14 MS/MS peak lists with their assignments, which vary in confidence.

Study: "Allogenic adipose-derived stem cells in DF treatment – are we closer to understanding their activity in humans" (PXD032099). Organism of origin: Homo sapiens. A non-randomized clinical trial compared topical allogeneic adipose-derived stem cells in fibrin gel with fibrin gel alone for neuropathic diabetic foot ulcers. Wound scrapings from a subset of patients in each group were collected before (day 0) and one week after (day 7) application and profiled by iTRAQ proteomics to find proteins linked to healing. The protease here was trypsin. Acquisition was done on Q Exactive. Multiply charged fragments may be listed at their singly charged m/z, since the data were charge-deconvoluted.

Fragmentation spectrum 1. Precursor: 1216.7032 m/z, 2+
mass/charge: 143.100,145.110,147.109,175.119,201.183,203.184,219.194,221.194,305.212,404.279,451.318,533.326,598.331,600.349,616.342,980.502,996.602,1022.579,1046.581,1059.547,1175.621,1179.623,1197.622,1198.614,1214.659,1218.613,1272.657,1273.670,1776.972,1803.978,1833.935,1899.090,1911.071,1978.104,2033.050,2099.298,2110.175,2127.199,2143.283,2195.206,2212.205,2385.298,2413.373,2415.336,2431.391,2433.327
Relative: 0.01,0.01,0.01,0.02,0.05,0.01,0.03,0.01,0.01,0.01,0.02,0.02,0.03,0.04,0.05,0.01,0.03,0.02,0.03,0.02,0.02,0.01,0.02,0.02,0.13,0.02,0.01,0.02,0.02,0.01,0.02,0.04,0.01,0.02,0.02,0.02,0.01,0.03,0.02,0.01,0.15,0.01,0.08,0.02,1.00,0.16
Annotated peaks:
* 451.32 = y1
* 1899.09 = y12
* 533.33 = b2
* 1046.58 = b6
* 1175.62 = b7
* 2431.39 = prec
* 305.21 = intact tag
Suggested sequence: (itraq8)-LDELRDEGK(itraq8)ASSAK(itraq8) isolated at M+1
Conf.: tentative

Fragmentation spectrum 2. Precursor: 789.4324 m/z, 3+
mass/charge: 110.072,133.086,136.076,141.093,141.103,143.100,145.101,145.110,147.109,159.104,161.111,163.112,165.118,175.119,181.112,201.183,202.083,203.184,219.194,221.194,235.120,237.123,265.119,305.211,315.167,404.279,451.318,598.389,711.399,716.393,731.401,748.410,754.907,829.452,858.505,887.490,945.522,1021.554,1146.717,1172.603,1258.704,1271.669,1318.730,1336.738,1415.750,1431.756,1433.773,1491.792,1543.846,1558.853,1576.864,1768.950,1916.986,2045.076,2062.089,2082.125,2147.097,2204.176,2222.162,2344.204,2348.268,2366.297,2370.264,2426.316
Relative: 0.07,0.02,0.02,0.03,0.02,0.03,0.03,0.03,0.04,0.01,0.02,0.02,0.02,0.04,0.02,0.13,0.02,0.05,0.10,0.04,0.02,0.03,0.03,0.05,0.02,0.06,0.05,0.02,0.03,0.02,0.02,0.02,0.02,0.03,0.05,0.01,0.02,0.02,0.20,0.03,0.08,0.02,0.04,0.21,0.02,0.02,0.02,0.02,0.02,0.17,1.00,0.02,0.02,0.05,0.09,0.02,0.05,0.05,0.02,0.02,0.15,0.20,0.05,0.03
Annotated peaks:
* 451.32 = y1
* 598.39 = y2
* 858.51 = y4
* 945.52 = y5
* 2082.13 = y12
* 1258.70 = b8
* 711.40 = b9 2+
* 754.91 = b10 2+
* 1768.95 = b12
* 1491.79 = b10-NH3
* 2366.30 = prec
* 136.08 = immonium Y
* 305.21 = intact tag
Suggested sequence: QRPSEIK(itraq8)DYSPYFK(itraq8)
Conf.: leaning

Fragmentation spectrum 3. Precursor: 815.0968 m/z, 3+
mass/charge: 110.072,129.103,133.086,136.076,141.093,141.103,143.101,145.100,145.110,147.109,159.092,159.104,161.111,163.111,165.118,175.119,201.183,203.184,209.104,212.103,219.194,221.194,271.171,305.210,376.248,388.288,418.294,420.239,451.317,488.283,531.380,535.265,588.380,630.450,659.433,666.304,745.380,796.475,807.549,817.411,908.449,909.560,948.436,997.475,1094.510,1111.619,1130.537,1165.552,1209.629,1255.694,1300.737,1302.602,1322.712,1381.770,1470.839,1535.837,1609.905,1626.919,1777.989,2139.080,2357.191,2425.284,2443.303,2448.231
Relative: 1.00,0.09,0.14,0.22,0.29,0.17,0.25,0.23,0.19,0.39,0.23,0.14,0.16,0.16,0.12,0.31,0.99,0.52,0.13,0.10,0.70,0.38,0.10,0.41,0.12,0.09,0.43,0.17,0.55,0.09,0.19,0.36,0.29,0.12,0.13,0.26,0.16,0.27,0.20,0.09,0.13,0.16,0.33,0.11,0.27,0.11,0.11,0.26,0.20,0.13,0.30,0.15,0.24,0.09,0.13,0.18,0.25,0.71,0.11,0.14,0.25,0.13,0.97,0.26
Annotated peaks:
* 451.32 = y1
* 588.38 = y2
* 796.48 = y4
* 909.56 = y5
* 1111.62 = y7
* 1777.99 = y14
* 420.24 = b1
* 535.27 = b2
* 666.30 = b3
* 948.44 = b6
* 1130.54 = b8-H2O
* 110.07 = immonium H
* 305.21 = intact tag
Suggested sequence: (itraq8)-DDMPNALSALSDLHAHK(itraq8)
Conf.: confident
Modified residues: an iTRAQ 8-plex tag on the N-terminus and an iTRAQ 8-plex tag on K17
Molecular formula: C91[13C]14H171N29[15N]2O33S
Precursor mass error: -4.1 ppm
Matched intensity: 25%
Bonds covered: 9 of 16
Species: Homo sapiens
Order not shown by the fragments: P4-A6, L7-L10, S11-D12, H14-A15

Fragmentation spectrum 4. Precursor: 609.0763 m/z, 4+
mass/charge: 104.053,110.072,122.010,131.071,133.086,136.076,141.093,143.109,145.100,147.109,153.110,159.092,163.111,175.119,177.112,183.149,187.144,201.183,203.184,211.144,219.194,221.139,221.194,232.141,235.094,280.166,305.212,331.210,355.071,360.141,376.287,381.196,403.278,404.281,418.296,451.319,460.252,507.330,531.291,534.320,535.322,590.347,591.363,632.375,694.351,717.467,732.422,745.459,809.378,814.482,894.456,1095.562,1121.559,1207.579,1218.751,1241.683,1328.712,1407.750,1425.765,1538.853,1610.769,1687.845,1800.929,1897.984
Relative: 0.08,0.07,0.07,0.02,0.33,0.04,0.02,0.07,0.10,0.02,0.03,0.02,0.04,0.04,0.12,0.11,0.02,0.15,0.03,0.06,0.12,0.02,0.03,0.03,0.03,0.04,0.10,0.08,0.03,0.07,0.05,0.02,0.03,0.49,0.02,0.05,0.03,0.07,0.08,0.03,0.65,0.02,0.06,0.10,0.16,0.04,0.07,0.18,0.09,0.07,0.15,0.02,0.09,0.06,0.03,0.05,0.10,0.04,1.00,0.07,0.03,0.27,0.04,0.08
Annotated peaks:
* 175.12 = y1
* 232.14 = y2
* 331.21 = y3
* 460.25 = y4
* 531.29 = y5
* 694.35 = y6
* 809.38 = y7
* 1241.68 = y8
* 1328.71 = y9
* 1425.77 = y10
* 1538.85 = y11
* 1687.85 = y12
* 1800.93 = y13
* 1897.98 = y14
* 404.28 = b1
* 535.32 = b2
* 632.38 = b3
* 745.46 = b4
* 894.46 = b5
* 1407.75 = y10-H2O
* 376.29 = a1
* 507.33 = a2
* 717.47 = a4
* 183.15 = internal-PI-CO
* 211.14 = internal-PI
* 360.14 = internal-PIC(mmts)
* 732.42 = internal-PSK(itraq8)D
* 104.05 = immonium M
* 136.08 = immonium Y
* 305.21 = intact tag
Suggested sequence: (itraq8)-VMPIC(mmts)LPSK(itraq8)DYAEVGR isolated at M+1
Conf.: confident
Modified residues: an iTRAQ 8-plex tag on the N-terminus, methylthio (MMTS) blocking on C5 and an iTRAQ 8-plex tag on K9
Molecular formula: C93[13C]14H178N26[15N]2O29S3
Matched intensity: 70%
Bonds covered: 15 of 15
Species: Homo sapiens
Order not shown by the fragments: none

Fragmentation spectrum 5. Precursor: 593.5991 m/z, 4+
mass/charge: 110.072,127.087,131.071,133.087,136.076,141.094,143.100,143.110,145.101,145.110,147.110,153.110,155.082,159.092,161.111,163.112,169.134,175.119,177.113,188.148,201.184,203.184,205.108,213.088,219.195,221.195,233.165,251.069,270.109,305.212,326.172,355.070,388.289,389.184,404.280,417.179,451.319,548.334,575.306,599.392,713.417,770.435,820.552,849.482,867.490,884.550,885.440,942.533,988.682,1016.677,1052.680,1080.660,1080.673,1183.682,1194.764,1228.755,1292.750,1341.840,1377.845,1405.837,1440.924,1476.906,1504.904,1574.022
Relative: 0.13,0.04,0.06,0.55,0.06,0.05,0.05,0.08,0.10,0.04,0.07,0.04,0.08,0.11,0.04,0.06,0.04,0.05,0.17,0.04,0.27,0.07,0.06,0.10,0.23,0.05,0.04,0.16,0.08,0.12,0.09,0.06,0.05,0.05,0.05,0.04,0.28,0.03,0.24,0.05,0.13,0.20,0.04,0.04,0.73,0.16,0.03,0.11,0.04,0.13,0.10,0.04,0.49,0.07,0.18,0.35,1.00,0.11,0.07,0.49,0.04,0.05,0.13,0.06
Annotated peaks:
* 451.32 = y1
* 713.42 = y3
* 770.44 = y4
* 867.49 = y5
* 884.55 = b2
* 1080.67 = b4
* 1292.75 = b6
* 1405.84 = b7
* 1504.90 = b8
* 820.55 = b2-CH4SO
* 1016.68 = b4-CH4SO
* 1228.76 = b6-CH4SO
* 1341.84 = b7-CH4SO
* 1052.68 = a4
* 1377.85 = a7
* 1476.91 = a8
* 127.09 = internal-PG-CO
* 155.08 = internal-PG
* 213.09 = internal-PD
* 270.11 = internal-PGN(deam)
* 326.17 = internal-PDL
* 417.18 = internal-PGN(deam)F
* 305.21 = intact tag
Suggested sequence: (itraq8)-M(ox)K(itraq8)PVPDLVPGN(deam)FK(itraq8)
Conf.: fairly confident
Modified residues: an iTRAQ 8-plex tag on the N-terminus, oxidation on M1, an iTRAQ 8-plex tag on K2, deamidation on N11 and an iTRAQ 8-plex tag on K13
Molecular formula: C88[13C]21H179N24[15N]3O28S
Precursor mass error: -3.2 ppm
Matched intensity: 57%
Bonds covered: 8 of 12
Species: Homo sapiens
Order not shown by the fragments: M1-K2, P3-V4, P5-D6, N11-F12

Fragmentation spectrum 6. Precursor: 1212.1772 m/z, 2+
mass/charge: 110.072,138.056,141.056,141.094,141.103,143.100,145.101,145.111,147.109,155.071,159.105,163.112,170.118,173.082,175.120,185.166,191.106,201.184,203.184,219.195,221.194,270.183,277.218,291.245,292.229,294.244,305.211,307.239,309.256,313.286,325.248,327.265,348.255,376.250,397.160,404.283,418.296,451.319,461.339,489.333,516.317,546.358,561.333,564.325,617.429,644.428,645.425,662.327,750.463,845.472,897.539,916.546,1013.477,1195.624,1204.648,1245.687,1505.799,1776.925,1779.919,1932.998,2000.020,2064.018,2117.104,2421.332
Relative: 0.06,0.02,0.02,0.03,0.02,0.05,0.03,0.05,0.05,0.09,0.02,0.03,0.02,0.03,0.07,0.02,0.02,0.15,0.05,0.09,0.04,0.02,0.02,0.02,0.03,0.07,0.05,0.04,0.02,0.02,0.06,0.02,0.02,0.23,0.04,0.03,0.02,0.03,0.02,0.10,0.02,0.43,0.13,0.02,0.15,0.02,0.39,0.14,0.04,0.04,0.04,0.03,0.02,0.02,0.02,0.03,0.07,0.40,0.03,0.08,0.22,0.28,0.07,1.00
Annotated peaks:
* 175.12 = y1
* 516.32 = y4
* 845.47 = y7
* 1245.69 = y10
* 1505.80 = y12
* 1776.93 = y15
* 1933.00 = y17
* 376.25 = b1
* 489.33 = b2
* 546.36 = b3
* 645.43 = b4
* 916.55 = b7
* 348.26 = a1
* 461.34 = a2
* 617.43 = a4
* 2421.33 = prec
* 270.18 = internal-LGV
* 305.21 = intact tag
Suggested sequence: (itraq8)-ALGVPSSPYTWLTVEVLER isolated at M+2
Conf.: fairly confident
Modified residues: an iTRAQ 8-plex tag on the N-terminus
Molecular formula: C105[13C]7H177N26[15N]O32
Matched intensity: 57%
Bonds covered: 9 of 18
Species: Homo sapiens
Order not shown by the fragments: P5-S7, P8-Y9, T10-L12, T13-E15, V16-E18

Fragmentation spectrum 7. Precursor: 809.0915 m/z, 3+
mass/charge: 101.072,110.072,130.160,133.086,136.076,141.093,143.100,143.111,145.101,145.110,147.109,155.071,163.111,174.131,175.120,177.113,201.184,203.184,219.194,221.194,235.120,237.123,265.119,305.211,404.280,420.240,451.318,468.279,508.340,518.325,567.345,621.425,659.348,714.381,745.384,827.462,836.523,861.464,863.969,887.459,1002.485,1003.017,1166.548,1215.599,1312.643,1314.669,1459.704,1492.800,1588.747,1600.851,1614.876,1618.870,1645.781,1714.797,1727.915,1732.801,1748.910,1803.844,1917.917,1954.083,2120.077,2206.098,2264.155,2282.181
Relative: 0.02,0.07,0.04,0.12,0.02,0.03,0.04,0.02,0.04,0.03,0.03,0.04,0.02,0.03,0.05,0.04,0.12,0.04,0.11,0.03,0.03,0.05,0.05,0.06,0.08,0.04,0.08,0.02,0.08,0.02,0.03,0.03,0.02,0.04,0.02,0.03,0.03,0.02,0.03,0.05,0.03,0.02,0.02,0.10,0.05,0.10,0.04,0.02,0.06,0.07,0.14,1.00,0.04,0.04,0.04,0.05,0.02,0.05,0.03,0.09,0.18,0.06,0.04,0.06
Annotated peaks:
* 451.32 = y1
* 508.34 = y2
* 621.43 = y3
* 836.52 = y6
* 1003.02 = y16 2+
* 420.24 = b1
* 1312.64 = b9
* 1459.70 = b10
* 1588.75 = b11
* 1645.78 = b12
* 1732.80 = b13
* 1803.84 = b14
* 1714.80 = b13-H2O
* 101.07 = immonium Q
* 136.08 = immonium Y
* 305.21 = intact tag
Suggested sequence: (itraq8)-DSGRDYVSQFEGSALGK(itraq8) isolated at M+1
Conf.: confident
Modified residues: an iTRAQ 8-plex tag on the N-terminus and an iTRAQ 8-plex tag on K17
Molecular formula: C91[13C]14H166N28[15N]2O35
Matched intensity: 17%
Bonds covered: 9 of 16
Species: Homo sapiens
Order not shown by the fragments: S2-Q9

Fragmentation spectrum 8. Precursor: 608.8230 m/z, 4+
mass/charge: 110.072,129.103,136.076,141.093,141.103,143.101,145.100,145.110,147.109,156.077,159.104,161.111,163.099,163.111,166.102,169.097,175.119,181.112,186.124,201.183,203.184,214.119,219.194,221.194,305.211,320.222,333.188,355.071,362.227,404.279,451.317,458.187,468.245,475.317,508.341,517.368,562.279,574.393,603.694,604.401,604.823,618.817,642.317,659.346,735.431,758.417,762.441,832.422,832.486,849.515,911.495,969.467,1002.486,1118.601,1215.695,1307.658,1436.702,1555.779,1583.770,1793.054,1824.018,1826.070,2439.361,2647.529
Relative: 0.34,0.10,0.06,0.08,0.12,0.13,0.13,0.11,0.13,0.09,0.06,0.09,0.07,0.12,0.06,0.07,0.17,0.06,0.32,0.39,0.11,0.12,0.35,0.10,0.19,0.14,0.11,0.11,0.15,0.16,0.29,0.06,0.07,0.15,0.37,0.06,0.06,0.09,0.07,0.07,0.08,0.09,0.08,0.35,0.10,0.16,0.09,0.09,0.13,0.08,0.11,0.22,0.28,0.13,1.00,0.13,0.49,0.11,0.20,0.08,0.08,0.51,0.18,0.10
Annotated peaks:
* 451.32 = y1
* 508.34 = y2
* 832.42 = b5
* 969.47 = b6
* 562.28 = b8 2+
* 618.82 = b9 2+
* 1307.66 = b10
* 1436.70 = b11
* 1583.77 = b12
* 1555.78 = a12
* 468.25 = internal-PGIAE
* 110.07 = immonium H
* 305.21 = intact tag
Suggested sequence: (itraq8)-ESSSHHPGIAEFPSRGK(itraq8) isolated at M+1
Conf.: confident
Modified residues: an iTRAQ 8-plex tag on the N-terminus and an iTRAQ 8-plex tag on K17
Molecular formula: C92[13C]14H167N31[15N]2O32
Matched intensity: 26%
Bonds covered: 9 of 16
Species: Homo sapiens
Order not shown by the fragments: E1-H5, P7-G8, P13-R15

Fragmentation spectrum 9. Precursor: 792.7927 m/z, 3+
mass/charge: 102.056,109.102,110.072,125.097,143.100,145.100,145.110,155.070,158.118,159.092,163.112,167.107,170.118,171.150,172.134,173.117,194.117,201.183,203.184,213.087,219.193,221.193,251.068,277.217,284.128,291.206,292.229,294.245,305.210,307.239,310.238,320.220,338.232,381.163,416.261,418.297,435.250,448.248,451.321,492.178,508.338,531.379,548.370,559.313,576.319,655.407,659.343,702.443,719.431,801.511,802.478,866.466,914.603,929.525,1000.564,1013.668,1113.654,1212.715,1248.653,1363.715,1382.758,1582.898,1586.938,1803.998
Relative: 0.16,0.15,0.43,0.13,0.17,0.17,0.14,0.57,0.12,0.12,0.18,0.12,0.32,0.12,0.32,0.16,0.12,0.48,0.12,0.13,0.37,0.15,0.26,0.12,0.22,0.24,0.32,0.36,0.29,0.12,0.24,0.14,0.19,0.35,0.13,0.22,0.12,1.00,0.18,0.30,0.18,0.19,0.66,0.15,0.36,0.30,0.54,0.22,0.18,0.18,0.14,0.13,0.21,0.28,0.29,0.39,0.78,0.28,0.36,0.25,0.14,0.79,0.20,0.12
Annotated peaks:
* 451.32 = y1
* 508.34 = y2
* 655.41 = y3
* 929.53 = y5
* 1000.56 = y6
* 1113.65 = y7
* 1212.72 = y8
* 418.30 = b1
* 531.38 = b2
* 702.44 = b4
* 801.51 = b5
* 914.60 = b6
* 1013.67 = b7
* 1582.90 = b12
* 110.07 = immonium H
* 305.21 = intact tag
Suggested sequence: (itraq8)-LLGNVLVC(mmts)VLAHHFGK(itraq8) isolated at M+2
Conf.: confident
Modified residues: an iTRAQ 8-plex tag on the N-terminus, methylthio (MMTS) blocking on C8 and an iTRAQ 8-plex tag on K16
Molecular formula: C95[13C]14H180N28[15N]2O24S2
Matched intensity: 31%
Bonds covered: 14 of 15
Species: Homo sapiens
Order not shown by the fragments: G3-N4

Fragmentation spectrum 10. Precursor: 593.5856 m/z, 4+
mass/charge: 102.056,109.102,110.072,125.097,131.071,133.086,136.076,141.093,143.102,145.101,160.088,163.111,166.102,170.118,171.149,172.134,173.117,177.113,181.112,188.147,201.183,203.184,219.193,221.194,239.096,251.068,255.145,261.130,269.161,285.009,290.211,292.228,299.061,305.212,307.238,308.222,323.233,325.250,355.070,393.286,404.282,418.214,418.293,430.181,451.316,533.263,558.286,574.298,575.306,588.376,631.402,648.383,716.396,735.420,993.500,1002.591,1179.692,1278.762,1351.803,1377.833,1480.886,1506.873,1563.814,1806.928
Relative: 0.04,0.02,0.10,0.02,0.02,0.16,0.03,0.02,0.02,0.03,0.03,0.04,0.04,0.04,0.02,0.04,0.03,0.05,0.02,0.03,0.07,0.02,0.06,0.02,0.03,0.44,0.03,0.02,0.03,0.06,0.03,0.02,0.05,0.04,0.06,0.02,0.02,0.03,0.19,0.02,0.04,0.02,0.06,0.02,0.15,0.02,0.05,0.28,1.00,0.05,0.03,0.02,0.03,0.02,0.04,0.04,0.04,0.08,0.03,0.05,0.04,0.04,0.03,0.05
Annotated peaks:
* 451.32 = y1
* 1179.69 = y8
* 1278.76 = y9
* 1377.83 = y10
* 1506.87 = y11
* 418.29 = b1
* 648.38 = b3
* 735.42 = b4
* 993.50 = b6
* 1563.81 = b11
* 1806.93 = b14
* 102.06 = immonium E
* 305.21 = intact tag
Suggested sequence: (itraq8)-ITESEEVVSREVSGIK(itraq8) isolated at M+1
Conf.: fairly confident
Modified residues: an iTRAQ 8-plex tag on the N-terminus and an iTRAQ 8-plex tag on K16
Molecular formula: C88[13C]14H176N26[15N]2O35
Matched intensity: 15%
Bonds covered: 10 of 15
Species: Homo sapiens
Order not shown by the fragments: T2-E3, S9-E11, V12-G14

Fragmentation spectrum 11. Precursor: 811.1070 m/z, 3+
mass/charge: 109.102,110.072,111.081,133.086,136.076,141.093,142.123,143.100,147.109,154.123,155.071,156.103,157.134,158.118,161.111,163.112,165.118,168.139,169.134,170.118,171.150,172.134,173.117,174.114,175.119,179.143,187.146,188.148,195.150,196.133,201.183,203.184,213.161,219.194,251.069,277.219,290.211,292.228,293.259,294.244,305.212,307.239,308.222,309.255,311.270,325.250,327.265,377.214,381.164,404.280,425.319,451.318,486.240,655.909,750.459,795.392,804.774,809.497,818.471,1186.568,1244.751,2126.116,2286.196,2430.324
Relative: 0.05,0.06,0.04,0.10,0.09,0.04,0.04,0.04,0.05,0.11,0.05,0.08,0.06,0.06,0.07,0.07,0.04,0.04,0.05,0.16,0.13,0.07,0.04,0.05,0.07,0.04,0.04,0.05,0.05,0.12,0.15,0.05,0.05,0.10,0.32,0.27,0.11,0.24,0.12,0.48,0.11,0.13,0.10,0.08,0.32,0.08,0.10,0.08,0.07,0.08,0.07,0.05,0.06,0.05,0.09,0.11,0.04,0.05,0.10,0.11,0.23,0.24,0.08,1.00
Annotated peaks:
* 175.12 = y1
* 377.21 = y3
* 795.39 = y7
* 1186.57 = y10
* 1244.75 = b8
* 818.47 = b11 2+
* 804.77 = prec-H2O 3+
* 2430.32 = prec
* 136.08 = immonium Y
* 305.21 = intact tag
Suggested sequence: (itraq8)-TLIERLVDYLDVGFDTTR isolated at M+1
Conf.: tentative

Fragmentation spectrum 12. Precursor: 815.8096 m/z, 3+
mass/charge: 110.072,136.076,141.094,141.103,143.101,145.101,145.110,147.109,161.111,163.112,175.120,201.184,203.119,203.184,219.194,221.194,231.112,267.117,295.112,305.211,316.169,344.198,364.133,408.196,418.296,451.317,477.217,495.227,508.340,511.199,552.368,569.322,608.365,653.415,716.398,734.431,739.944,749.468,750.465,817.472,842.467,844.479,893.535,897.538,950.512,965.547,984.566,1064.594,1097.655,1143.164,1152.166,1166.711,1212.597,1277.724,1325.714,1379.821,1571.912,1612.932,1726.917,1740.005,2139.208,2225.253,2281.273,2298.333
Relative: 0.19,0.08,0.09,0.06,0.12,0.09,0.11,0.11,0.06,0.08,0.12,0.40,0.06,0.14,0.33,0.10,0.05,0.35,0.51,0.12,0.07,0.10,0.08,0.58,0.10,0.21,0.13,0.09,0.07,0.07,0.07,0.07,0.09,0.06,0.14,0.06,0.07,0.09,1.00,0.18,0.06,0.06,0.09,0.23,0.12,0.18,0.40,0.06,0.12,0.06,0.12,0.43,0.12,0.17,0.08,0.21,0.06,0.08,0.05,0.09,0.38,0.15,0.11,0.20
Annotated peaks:
* 175.12 = y1
* 965.55 = y8
* 1277.72 = y11
* 1166.71 = b5
* 1379.82 = b7
* 739.94 = b8 2+
* 1740.01 = b10
* 305.21 = intact tag
Suggested sequence: (itraq8)-RK(itraq8)GTDVNVFNTILTTR isolated at M+2
Conf.: leaning

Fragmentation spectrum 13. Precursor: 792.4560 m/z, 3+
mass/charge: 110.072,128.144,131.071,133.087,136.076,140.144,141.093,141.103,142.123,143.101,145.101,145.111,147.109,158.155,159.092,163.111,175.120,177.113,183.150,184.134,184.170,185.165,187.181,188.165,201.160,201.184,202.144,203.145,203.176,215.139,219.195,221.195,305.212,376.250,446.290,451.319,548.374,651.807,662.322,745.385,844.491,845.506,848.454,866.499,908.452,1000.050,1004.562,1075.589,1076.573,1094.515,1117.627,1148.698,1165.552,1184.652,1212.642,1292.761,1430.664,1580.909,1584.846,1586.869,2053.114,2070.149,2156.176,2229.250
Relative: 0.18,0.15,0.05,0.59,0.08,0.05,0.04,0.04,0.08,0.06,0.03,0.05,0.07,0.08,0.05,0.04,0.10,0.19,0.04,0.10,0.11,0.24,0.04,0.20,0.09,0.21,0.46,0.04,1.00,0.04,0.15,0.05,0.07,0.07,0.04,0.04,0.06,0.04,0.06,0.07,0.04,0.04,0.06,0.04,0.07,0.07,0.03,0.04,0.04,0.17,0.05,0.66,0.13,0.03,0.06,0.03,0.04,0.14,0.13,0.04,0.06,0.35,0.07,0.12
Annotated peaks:
* 175.12 = y1
* 446.29 = y4 2+
* 1000.05 = y13 2+
* 376.25 = b1
* 136.08 = immonium Y
* 305.21 = intact tag
Suggested sequence: (itraq8)-AFYVNVLNEEQRK(itraq8)R isolated at M+1
Conf.: doubtful
Competing matches: (itraq8)-AAPPPPTQNHRRPAEK(itraq8) (doubtful)
The fragments do not clearly separate these candidates.

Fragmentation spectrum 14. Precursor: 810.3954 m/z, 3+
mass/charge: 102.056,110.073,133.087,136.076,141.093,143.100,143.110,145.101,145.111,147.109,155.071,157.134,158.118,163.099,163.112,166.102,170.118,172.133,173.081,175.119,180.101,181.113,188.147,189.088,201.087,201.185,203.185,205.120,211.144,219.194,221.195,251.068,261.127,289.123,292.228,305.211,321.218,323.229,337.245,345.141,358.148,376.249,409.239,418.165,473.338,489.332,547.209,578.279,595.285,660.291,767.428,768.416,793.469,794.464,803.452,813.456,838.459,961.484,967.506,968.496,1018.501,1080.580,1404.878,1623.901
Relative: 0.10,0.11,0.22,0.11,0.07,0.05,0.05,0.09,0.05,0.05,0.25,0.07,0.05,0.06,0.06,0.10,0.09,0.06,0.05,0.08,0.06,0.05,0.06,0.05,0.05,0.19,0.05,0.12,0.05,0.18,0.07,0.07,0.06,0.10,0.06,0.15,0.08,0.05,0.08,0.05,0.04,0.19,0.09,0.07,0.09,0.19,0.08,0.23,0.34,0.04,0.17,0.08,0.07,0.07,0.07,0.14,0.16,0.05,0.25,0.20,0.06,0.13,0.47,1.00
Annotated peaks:
* 205.12 = y2
* 376.25 = b1
* 489.33 = b2
* 767.43 = b4
* 838.46 = b5
* 967.51 = b6
* 1080.58 = b7
* 961.48 = b14 2+
* 102.06 = immonium E
* 110.07 = immonium H
* 136.08 = immonium Y
* 305.21 = intact tag
Suggested sequence: (itraq8)-ALYDAELSQM(ox)QTHISDTSV
Conf.: fairly confident
Modified residues: an iTRAQ 8-plex tag on the N-terminus and oxidation on M10
Molecular formula: C96[13C]7H165N26[15N]O38S
Precursor mass error: -3.7 ppm
Matched intensity: 23%
Bonds covered: 8 of 18
Order not shown by the fragments: Y3-D4, S8-I14, S15-T17, S18-V19